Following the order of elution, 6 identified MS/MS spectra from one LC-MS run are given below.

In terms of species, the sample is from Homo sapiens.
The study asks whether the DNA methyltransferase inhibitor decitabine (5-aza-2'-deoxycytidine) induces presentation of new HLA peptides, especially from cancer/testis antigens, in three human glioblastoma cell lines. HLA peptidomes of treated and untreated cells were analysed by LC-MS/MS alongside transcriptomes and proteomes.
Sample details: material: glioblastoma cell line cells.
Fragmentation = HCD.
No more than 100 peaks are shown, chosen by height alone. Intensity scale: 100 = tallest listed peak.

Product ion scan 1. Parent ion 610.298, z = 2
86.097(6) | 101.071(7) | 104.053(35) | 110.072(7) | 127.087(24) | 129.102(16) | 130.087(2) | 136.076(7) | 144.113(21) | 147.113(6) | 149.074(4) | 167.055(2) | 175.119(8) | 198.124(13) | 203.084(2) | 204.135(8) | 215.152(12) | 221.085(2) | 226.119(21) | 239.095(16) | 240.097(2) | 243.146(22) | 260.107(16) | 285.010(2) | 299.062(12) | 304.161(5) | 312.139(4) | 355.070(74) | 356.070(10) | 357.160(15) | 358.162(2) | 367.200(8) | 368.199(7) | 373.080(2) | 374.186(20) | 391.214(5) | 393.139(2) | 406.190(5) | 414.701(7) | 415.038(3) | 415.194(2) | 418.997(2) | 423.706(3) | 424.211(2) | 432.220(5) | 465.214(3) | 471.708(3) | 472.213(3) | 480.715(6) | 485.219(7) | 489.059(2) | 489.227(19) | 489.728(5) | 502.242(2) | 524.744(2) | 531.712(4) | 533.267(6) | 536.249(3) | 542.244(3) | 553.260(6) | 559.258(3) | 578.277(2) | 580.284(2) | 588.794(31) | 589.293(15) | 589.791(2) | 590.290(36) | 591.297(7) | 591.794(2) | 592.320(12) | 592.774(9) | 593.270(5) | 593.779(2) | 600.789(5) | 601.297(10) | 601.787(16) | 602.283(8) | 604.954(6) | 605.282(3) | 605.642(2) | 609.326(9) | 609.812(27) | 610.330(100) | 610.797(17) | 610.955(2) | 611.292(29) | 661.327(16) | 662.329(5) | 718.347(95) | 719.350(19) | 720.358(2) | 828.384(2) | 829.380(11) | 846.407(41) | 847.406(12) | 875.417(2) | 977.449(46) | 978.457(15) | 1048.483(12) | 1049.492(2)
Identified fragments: 175.12 [y1], 304.16 [y2], 432.22 [y3], 533.27 [y4], 590.29 [y5], 661.33 [y6], 718.35 [y7], 846.41 [y8], 423.71 [y8²⁺], 977.45 [y9], 489.23 [y9²⁺], 1048.48 [y10], 524.74 [y10²⁺], 243.15 [b2], 374.19 [b3], 502.24 [b4], 415.19 [y3-NH3], 829.38 [y8-NH3], 414.70 [y8-H2O²⁺], 480.72 [y9-NH3²⁺], 226.12 [b2-NH3], 357.16 [b3-NH3], 485.22 [b4-NH3], 542.24 [b5-NH3], 144.11 [a1], 215.15 [a2], 601.30 [p-H2O²⁺], 601.79 [p-NH3²⁺], 203.08 [internal AM], 260.11 [internal MQ], 101.07 [imm(Q)], 104.05 [imm(M)], 358.16 [b3-NH3+i], 424.21 [y8²⁺+i], 489.73 [y9²⁺+i], 591.30 [y5+i], 602.28 [p-NH3²⁺+i], 662.33 [y6+i], 719.35 [y7+i], 720.36 [y7+2i], 847.41 [y8+i], 978.46 [y9+i], 1049.49 [y10+i]
Proposed sequence: (carb)-KAMQGAGTQER [0.95]
Source protein: Annexin A7 (ANXA7, P20073)

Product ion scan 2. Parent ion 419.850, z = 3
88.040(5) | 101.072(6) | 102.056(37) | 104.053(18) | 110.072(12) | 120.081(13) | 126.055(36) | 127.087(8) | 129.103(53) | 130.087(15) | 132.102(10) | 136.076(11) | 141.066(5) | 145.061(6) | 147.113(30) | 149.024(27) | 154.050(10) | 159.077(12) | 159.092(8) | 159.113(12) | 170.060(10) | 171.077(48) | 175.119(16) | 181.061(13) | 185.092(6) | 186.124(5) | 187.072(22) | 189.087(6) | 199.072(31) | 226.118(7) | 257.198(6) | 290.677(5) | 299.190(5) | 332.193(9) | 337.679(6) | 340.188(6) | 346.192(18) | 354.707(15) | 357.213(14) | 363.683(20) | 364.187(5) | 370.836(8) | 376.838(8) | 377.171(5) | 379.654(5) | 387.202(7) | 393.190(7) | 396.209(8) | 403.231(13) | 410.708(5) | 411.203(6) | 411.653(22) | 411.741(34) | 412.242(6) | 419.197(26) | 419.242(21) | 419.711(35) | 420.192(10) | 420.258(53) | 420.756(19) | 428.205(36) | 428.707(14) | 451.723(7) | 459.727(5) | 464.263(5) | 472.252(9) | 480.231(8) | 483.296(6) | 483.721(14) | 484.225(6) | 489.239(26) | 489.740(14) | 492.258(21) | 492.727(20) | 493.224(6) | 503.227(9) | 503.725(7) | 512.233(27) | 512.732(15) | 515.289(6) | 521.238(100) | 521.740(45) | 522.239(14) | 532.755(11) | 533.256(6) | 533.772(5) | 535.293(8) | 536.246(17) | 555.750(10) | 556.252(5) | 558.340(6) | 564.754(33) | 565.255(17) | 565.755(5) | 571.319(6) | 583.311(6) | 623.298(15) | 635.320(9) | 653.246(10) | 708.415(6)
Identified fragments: 147.11 [y1], 363.68 [y5²⁺], 428.21 [y6²⁺], 492.73 [y7²⁺], 521.24 [y8²⁺], 564.75 [y9²⁺], 376.84 [y9³⁺], 129.10 [y1-H2O], 130.09 [y1-NH3], 396.21 [y6-CH4SO²⁺], 483.72 [y7-H2O²⁺], 489.24 [y8-CH4SO²⁺], 512.23 [y8-H2O²⁺], 532.76 [y9-CH4SO²⁺], 555.75 [y9-H2O²⁺], 199.07 [b2-H2O], 102.06 [a1], 189.09 [a2], 104.05 [imm(M)], 120.08 [imm(F)], 364.19 [y5²⁺+i], 377.17 [y9³⁺+i], 428.71 [y6²⁺+i], 484.23 [y7-H2O²⁺+i], 489.74 [y8-CH4SO²⁺+i], 493.22 [y7²⁺+i], 512.73 [y8-H2O²⁺+i], 521.74 [y8²⁺+i], 522.24 [y8²⁺+2i], 533.26 [y9-CH4SO²⁺+i], 556.25 [y9-H2O²⁺+i], 565.26 [y9²⁺+i], 565.76 [y9²⁺+2i]
Proposed sequence: ESGEEFRM(ox)EK [0.90]
Source protein: Alpha-2-macroglobulin receptor-associated protein (LRPAP1, P30533)

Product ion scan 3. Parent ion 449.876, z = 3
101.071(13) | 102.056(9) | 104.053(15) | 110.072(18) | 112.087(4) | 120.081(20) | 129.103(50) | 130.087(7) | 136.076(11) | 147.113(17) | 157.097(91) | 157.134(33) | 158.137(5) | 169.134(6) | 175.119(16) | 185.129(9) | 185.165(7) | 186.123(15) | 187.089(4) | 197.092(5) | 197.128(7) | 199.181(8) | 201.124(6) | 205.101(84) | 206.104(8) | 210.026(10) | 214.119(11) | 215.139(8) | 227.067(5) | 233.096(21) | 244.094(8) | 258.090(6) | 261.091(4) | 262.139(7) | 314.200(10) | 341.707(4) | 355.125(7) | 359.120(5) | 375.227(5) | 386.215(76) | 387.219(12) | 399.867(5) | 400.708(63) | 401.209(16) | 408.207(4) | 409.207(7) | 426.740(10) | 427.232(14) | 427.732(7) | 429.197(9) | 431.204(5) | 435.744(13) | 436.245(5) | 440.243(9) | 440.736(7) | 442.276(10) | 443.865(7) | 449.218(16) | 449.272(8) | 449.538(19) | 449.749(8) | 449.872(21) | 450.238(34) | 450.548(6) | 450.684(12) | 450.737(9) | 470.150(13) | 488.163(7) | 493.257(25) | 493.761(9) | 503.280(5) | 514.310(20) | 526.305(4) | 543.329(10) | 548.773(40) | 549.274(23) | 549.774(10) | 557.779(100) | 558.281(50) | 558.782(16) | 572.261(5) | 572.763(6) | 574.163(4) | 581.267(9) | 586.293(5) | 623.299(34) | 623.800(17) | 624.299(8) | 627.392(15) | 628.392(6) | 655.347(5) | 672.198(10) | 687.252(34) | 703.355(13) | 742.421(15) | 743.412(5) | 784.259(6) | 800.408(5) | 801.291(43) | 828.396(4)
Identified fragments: 175.12 [y1], 386.22 [y3], 514.31 [y4], 627.39 [y5], 314.20 [y5²⁺], 742.42 [y6], 435.74 [y7²⁺], 493.26 [y8²⁺], 557.78 [y9²⁺], 623.30 [y10²⁺], 233.10 [b2], 426.74 [y7-H2O²⁺], 427.23 [y7-NH3²⁺], 548.77 [y9-H2O²⁺], 205.10 [a2], 359.12 [internal DQD], 488.16 [internal EDQD], 101.07 [imm(Q)], 102.06 [imm(E)], 104.05 [imm(M)], 112.09 [imm(R-NH3)], 206.10 [a2+i], 387.22 [y3+i], 427.73 [y7-NH3²⁺+i], 436.25 [y7²⁺+i], 493.76 [y8²⁺+i], 549.27 [y9-H2O²⁺+i], 549.77 [y9-H2O²⁺+2i], 558.28 [y9²⁺+i], 558.78 [y9²⁺+2i], 623.80 [y10²⁺+i], 624.30 [y10²⁺+2i], 628.39 [y5+i]
Proposed sequence: TMEDQDLKPNR at M+1 [0.90]

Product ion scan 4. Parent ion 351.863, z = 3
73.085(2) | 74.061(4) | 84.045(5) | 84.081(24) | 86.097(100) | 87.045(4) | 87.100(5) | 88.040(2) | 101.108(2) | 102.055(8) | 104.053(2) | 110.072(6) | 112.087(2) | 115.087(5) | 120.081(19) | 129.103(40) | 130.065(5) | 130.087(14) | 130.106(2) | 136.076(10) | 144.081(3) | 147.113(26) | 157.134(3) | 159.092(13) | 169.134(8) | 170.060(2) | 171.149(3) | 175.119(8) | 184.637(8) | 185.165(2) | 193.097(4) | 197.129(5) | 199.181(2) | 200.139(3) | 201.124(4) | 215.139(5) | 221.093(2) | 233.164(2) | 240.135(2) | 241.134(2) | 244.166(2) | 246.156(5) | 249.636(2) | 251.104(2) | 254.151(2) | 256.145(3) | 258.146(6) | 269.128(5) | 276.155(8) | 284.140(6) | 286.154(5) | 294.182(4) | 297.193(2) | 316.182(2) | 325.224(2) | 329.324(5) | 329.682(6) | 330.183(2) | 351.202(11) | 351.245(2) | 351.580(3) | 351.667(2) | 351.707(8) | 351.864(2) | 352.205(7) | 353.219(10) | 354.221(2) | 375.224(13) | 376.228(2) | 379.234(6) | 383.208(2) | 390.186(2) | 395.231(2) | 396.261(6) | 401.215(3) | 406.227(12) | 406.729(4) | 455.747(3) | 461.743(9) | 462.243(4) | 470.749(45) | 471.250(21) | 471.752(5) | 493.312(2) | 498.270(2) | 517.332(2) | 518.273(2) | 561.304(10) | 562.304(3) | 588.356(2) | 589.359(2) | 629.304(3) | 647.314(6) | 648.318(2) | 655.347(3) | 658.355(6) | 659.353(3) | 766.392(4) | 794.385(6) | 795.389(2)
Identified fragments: 147.11 [y1], 74.06 [y1²⁺], 294.18 [y2], 395.23 [y3], 655.35 [y5], 406.23 [y6²⁺], 470.75 [y7²⁺], 129.10 [y1-H2O], 130.09 [y1-NH3], 461.74 [y7-H2O²⁺], 240.14 [b4-NH3²⁺], 215.14 [a2], 351.86 [p³⁺], 286.15 [internal ER], 518.27 [internal RPYT], 84.05 [imm(E-H2O)], 84.08 [imm(K-NH3)], 86.10 [imm(L/I)], 101.11 [imm(K)], 102.06 [imm(E)], 112.09 [imm(R-NH3)], 120.08 [imm(F)], 136.08 [imm(Y)], 87.10 [imm(L/I)+i], 130.11 [y1-H2O+i], 406.73 [y6²⁺+i], 462.24 [y7-H2O²⁺+i], 471.25 [y7²⁺+i], 471.75 [y7²⁺+2i]
Proposed sequence: LERPYTFK [0.99]
Source protein: E3 ubiquitin-protein ligase NEDD4 (NEDD4, P46934)

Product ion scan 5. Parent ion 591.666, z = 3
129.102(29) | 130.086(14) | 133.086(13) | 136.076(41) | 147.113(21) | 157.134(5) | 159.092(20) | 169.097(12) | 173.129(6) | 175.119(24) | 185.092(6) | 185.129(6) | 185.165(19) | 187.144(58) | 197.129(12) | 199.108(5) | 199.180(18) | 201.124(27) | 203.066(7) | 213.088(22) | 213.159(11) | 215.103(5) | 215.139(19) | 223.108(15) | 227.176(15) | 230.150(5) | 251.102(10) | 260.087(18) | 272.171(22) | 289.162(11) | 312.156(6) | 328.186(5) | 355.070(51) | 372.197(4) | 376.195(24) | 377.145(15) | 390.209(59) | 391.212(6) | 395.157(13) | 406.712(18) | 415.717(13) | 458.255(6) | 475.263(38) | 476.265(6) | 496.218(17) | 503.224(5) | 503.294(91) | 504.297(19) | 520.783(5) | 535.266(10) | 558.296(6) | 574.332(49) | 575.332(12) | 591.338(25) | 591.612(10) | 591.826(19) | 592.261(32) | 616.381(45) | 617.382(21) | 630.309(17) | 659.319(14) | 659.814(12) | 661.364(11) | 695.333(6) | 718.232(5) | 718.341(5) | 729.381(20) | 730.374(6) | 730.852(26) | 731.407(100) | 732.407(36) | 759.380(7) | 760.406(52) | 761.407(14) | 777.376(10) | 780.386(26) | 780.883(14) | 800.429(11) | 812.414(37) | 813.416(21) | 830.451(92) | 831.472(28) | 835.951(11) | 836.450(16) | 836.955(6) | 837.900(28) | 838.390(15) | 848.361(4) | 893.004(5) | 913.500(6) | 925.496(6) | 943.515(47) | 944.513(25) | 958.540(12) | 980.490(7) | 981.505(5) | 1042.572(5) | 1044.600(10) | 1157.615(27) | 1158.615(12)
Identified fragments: 175.12 [y1], 289.16 [y2], 390.21 [y3], 503.29 [y4], 616.38 [y5], 731.41 [y6], 1044.60 [y9], 230.15 [b2], 630.31 [b6], 729.38 [b7], 415.72 [b8²⁺], 943.52 [b9], 1042.57 [b10], 1157.62 [b11], 372.20 [y3-H2O], 812.41 [b8-H2O], 406.71 [b8-H2O²⁺], 925.50 [b9-H2O], 328.19 [internal IVN(deam)], 391.21 [y3+i], 504.30 [y4+i], 617.38 [y5+i], 732.41 [y6+i], 813.42 [b8-H2O+i], 944.51 [b9+i], 1158.62 [b11+i]
Proposed sequence: TKGVDEVTIVN(deam)ILTNR [0.99]
Source protein: Annexin A2 (ANXA2, P07355)

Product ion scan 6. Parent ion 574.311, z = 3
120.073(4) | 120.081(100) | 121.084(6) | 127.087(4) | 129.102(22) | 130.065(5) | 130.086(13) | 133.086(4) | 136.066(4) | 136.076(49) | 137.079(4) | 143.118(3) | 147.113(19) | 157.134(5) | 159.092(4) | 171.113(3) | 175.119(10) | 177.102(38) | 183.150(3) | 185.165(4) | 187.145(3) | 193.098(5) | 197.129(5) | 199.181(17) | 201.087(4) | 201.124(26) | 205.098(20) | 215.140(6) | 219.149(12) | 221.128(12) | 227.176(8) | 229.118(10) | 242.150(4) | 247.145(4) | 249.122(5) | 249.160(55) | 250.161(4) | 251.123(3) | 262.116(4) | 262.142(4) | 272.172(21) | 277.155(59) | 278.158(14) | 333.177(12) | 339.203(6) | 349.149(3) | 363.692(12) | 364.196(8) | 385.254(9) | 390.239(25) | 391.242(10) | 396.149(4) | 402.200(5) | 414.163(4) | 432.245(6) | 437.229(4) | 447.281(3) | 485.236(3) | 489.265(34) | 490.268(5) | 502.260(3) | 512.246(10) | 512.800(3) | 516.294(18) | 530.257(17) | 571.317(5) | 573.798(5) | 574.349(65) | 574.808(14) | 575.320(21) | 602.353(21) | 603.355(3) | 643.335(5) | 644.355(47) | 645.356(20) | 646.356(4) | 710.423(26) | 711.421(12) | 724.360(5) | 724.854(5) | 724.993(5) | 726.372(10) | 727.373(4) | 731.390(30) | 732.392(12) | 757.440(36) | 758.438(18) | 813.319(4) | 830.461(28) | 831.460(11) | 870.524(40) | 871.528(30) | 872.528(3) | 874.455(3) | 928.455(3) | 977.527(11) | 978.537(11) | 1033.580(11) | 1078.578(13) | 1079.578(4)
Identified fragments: 147.11 [y1], 262.14 [y2], 333.18 [y3], 432.25 [y4], 489.27 [y5], 602.35 [y6], 731.39 [y7], 830.46 [y8], 977.53 [y9], 1078.58 [y10], 530.26 [b6], 643.34 [b7], 129.10 [y1-H2O], 130.09 [y1-NH3], 414.16 [b5-NH3], 512.25 [b6-H2O], 726.37 [b8-H2O], 502.26 [a6], 120.08 [imm(F)], 121.08 [imm(F)+i], 490.27 [y5+i], 603.36 [y6+i], 727.37 [b8-H2O+i], 732.39 [y7+i], 831.46 [y8+i], 978.54 [y9+i], 1079.58 [y10+i]
Proposed sequence: QSGSAVITFVEIGVADK [0.99]
Source protein: N-myc-interactor (NMI, Q13287)